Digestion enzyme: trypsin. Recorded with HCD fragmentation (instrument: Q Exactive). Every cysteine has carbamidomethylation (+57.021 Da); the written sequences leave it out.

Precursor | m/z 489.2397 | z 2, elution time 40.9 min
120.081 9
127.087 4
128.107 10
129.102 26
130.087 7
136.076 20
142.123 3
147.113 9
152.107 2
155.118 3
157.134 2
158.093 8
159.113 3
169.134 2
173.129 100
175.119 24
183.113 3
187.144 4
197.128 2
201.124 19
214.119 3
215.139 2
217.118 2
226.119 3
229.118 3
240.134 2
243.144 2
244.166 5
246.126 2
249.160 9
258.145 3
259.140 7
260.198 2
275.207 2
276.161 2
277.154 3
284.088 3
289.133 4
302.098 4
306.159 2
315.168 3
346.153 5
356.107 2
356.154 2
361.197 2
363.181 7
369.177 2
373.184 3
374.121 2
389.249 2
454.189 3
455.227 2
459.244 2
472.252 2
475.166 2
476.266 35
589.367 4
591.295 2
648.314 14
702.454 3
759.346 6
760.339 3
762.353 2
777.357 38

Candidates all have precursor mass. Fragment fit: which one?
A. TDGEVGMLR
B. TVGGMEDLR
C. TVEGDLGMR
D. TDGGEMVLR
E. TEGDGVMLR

C, that is, TVEGDLGMR. b and y ions that find a matching peak: 2 for A, 5 for B, 8 for C, 1 for D and 1 for E.

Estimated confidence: 99%
Marked peaks: 173.129 is a2, 777.357 is y7, 476.266 is y4, 175.119 is y1, 201.124 is b2, 648.314 is y6, 158.093 is y1-17, 363.181 is y3, 759.346 is y7-18, 346.153 is y3-17, 302.098 is internal EGD, 289.133 is y2-17, 284.088 is internal EGD-18, 229.118 is internal VE, 183.113 is b2-18, 459.244 is y4-17, 591.295 is y5, 306.159 is y2, 369.177 is b4-18